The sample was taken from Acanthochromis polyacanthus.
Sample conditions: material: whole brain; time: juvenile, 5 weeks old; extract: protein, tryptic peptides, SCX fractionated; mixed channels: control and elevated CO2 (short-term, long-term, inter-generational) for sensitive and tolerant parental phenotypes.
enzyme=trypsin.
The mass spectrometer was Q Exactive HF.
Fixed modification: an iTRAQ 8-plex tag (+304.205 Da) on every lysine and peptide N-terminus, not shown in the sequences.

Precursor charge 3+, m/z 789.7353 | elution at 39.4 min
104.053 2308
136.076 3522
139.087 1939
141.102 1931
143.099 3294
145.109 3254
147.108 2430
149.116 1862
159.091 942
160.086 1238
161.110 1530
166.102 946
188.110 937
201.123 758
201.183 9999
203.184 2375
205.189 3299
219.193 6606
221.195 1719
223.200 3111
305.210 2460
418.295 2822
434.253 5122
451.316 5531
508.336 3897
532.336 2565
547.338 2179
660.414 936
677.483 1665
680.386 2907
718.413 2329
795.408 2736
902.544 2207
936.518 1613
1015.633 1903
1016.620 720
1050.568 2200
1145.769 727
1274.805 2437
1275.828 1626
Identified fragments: 451.32 [y1 +K], 508.34 [y2 +G], 680.39 [y4 +GD], 795.41 [y5 +D], 418.30 [b1 +L], 532.34 [b2 +N], 718.41 [b3 +W], 936.52 [b5 +AF], 1050.57 [b6 +N], 104.05 [immonium M], 136.08 [immonium Y], 159.09 [immonium W], 305.21 [whole tag]
Interpretation: LNWAFNMYDLDGDGK - confident
Molecular formula: C93[13C]14H159N25[15N]2O31S | Theoretical neutral mass: 2366.1826 Da | Precursor error: +0.6 ppm | Matched intensity: 35% | Measured neutral mass: 2366.184 Da | Order not shown by the fragments: A4-F5, M7-L10, G12-D13